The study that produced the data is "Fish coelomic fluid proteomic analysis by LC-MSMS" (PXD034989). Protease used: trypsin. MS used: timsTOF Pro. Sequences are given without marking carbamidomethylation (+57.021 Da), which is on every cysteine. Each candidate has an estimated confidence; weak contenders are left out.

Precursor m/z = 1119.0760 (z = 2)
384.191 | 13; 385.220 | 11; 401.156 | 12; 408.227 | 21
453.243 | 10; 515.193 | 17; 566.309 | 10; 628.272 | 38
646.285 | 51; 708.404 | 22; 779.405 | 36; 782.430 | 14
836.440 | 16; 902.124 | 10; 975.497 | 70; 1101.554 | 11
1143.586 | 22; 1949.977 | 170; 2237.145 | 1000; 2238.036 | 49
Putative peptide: TPCSSLPSSIISEGLYGVTLR
P(correct): 0.60
Peaks accounted for:
515.193,b5-H2O
628.272,b6-H2O
646.285,b6
708.404,y6
1143.586,b11
1949.977,b19
2237.145,parent